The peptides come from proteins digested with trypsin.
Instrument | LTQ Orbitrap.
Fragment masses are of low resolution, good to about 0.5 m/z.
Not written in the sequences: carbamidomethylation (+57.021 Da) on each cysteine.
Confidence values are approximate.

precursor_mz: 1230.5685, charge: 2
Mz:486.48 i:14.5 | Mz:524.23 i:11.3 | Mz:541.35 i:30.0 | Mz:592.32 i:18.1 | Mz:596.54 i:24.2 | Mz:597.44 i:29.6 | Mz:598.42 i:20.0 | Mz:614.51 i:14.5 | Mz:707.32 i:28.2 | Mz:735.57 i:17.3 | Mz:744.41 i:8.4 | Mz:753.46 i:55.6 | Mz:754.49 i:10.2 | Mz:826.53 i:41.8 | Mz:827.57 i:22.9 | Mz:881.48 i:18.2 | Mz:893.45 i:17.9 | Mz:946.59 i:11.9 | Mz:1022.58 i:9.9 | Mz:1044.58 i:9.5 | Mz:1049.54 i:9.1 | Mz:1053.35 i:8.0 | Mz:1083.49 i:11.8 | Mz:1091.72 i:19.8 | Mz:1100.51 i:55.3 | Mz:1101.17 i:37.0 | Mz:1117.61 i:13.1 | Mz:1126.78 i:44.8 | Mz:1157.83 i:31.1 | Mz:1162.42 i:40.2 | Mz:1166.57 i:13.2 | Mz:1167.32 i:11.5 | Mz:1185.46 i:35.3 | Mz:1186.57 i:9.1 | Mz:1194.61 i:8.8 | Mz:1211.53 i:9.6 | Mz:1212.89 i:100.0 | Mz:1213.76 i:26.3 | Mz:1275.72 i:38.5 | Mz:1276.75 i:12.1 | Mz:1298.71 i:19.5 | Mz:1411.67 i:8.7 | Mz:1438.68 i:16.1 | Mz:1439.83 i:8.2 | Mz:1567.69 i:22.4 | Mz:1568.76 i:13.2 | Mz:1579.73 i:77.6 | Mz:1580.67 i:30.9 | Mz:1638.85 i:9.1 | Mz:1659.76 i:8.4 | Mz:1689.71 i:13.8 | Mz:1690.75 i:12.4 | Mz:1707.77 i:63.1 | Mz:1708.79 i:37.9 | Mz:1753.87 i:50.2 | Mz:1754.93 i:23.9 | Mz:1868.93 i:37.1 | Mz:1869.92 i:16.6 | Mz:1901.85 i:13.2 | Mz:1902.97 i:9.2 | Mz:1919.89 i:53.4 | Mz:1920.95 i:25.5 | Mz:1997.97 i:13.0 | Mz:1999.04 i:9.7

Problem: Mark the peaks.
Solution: 592.32 y5 | 707.32 y6 | 893.45 y8 | 1022.58 y9 | 1185.46 y10 | 1411.67 y12 | 1579.73 y14 | 1707.77 y15 | 1919.89 y17 | 1053.35 y19^2+ | 1126.78 y20^2+ | 541.35 b5 | 753.46 b7 | 881.48 b8 | 1049.54 b10 | 1275.72 b12 | 1438.68 b13 | 1567.69 b14 | 1638.85 b15 | 1753.87 b16 | 1868.93 b17 | 1997.97 b18 | 1100.51 b20^2+ | 1157.83 b21^2+ | 1901.85 y17-18 | 1117.61 y20-18^2+ | 524.23 b5-17 | 1162.42 y21^2+ or b11 | 754.49 b7 isotope | 1186.57 y10 isotope | 1276.75 b12 isotope | 1439.83 b13 isotope | 1568.76 b14 isotope | 1580.67 y14 isotope | 1708.79 y15 isotope | 1754.93 b16 isotope | 1869.92 b17 isotope | 1902.97 y17-18 isotope | 1920.95 y17 isotope | 1999.04 b18 isotope

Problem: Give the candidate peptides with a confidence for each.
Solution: HAFANPDKPALIYEADDESDNK 0.99